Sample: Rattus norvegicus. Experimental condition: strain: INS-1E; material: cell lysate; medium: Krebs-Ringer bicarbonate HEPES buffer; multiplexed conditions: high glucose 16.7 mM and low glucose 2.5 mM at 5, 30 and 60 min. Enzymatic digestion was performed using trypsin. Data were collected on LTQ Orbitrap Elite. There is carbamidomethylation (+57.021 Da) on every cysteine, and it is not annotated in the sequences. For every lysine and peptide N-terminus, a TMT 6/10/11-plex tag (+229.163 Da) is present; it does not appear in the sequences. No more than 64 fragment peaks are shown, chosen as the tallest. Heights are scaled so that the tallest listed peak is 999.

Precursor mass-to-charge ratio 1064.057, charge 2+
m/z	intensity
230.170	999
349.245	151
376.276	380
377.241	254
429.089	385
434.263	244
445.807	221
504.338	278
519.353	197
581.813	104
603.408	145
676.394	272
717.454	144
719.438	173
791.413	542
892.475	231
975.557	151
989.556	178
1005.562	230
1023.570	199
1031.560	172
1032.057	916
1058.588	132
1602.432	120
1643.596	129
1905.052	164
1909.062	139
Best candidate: FGIEDTLM(ox)EENVQK (99%)
Mods: oxidation on M8; Formula: C87[13C]8H153N19[15N]2O31S; Calculated mass: 2126.0971 Da; Cleavages seen: 10 of 13; Source protein: Secretagogin (Scgn, Q6R556); Location: 48-61; Precursor neutral mass: 2126.099 Da
Fragment annotation: 376.276: y1+, 504.338: y2+, 603.408: y3+, 717.454: y4+, 377.241: b1+, 434.263: b2+, 676.394: b4+, 791.413: b5+, 892.475: b6+, 1005.562: b7+, 349.245: a1+, 519.353: a3+, 230.170: whole tag